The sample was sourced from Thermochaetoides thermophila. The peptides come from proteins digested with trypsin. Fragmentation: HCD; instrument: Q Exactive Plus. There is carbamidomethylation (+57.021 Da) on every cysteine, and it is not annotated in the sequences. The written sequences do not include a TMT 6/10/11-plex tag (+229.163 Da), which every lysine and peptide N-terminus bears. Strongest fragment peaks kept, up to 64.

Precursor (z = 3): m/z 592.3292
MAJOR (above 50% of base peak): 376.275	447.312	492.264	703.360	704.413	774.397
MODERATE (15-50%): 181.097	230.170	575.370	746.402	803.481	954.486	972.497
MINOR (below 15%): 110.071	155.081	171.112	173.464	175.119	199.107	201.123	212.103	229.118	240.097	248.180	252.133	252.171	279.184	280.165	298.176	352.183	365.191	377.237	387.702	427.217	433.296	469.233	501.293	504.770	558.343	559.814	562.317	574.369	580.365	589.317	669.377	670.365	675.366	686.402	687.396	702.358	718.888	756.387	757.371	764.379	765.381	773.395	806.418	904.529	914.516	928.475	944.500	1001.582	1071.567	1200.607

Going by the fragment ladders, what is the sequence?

Precursor: m/z 592.3292; charge: 3+; neutral mass: 1773.966 Da.

y ions, from the C-terminus, starting at water plus a proton (19.018):
y1 376.275: +357.257 = K(+229.16)
y2 447.312: +71.037 = A
y3 575.370: +128.058 = Q
y4 704.413: +129.043 = E
y5 803.481: +99.068 = V
y6 904.529: +101.048 = T
y7 1001.582: +97.053 = P
Remainder from the last y ion to MH+: 773.39 = a gap that this step does not resolve

b series from the N-terminal end, starting value H+ (1.007):
b1 377.237: +376.230 = F with the terminal +229.16
b2 492.264: +115.027 = D
b3 589.317: +97.053 = P
b4 703.360: +114.043 = N
b5 774.397: +71.037 = A
b7 972.497: +198.100 = tentatively P + T, order unknown
b8 1071.567: +99.070 = V
b9 1200.607: +129.040 = E
Between the last b ion and the whole peptide (MH+ - H2O): 556.36 = a gap that this step does not resolve

Answer: the peptide is FDPNAPTVEQAK, with calculated mass 1773.967 Da.

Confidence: almost certain
Peak assignments: 774.397: b_5; 447.312: y_2; 703.360: b_4; 704.413: y_4; 376.275: y_1; 492.264: b_2; 575.370: y_3; 746.402: a_5; 954.486: b_7-H2O; 230.170: cleaved tag; 972.497: b_7; 181.097: internal PT-H2O; 803.481: y_5; 558.343: y_3-NH3; 686.402: y_4-H2O; 589.317: b_3; 199.107: internal PT; 904.529: y_6; 1001.582: y_7; 171.112: internal PT-CO; 501.293: y_7^2+; 675.366: a_4; 280.165: internal PTV-H2O; 427.217: internal PTVE; 757.371: b_5-NH3; 212.103: internal PN; 377.237: b_1; 1071.567: b_8; 944.500: a_7; 1200.607: b_9; 229.118: internal VE; 756.387: b_5-H2O; 201.123: internal TV; 298.176: internal PTV